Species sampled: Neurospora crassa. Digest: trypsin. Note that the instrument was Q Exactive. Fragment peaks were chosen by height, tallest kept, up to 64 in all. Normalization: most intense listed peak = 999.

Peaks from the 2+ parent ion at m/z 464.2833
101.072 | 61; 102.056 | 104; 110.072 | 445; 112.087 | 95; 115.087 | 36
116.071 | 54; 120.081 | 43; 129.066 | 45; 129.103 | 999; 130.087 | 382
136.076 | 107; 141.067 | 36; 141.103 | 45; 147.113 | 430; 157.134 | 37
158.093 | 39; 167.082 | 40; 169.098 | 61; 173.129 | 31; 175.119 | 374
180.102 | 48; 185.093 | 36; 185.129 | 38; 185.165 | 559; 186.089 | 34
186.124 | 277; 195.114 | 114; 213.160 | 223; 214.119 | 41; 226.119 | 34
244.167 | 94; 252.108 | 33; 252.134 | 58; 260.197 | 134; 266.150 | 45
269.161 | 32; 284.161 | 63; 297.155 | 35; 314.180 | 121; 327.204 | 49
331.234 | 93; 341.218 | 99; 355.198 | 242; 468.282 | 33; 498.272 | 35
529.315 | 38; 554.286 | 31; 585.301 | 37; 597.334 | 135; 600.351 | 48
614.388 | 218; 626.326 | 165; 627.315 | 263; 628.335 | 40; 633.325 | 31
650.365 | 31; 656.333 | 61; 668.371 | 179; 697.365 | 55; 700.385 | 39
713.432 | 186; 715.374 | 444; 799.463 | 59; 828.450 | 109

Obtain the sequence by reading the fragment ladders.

The precursor's neutral mass is 926.552 Da, given m/z 464.2833 and charge 2+.

y ladder, starting at 19.018 for water plus a proton, read from the C-terminus:
y1 147.113: +128.095 = K
y2 260.197: +113.084 = L/I
y3 331.234: +71.037 = A
y 614.388: +283.154 = an open gap
y 799.463: +185.075 = a mass that would fit A + N, or G + Q
Gap between the last y ion and the whole peptide (MH+): 128.10 = K

Starting from a proton (1.007), the b series reads from the N-terminus:
b2 186.124: +185.117 = a mass that would fit G + K
b3 314.180: +128.056 = Q
b5 498.272: +184.092 = a mass that would fit P + S
b6 597.334: +99.062 = V
b7 668.371: +71.037 = A
Step from the last b ion to MH+ less water: 241.18 = a mass that would fit K + L/I

Given the precursor mass, the b ion at 186.124 and the y ion at 799.463 break bonds that are 57.02 apart: G

Result: KGQ<184.092>VALK, incomplete where a mass is shown. Read L as L or I.

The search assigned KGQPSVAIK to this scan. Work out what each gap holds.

- PS: calculated 184.085, observed 184.092
Whole peptide: calculated 926.555 Da, measured 926.552.

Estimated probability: 99%
Annotated peaks: {"101.072": "imm Q", "129.103": "y1-H2O", "130.087": "y1-NH3", "147.113": "y1", "169.098": "b2-NH3", "186.124": "b2", "260.197": "y2", "266.150": "int. PSV-H2O", "284.161": "int. PSV", "297.155": "b3-NH3", "314.180": "b3", "331.234": "y3", "355.198": "int. PSVA", "468.282": "int. PSVAI", "498.272": "b5", "597.334": "b6", "614.388": "y6", "650.365": "b7-H2O", "668.371": "b7", "799.463": "y8"}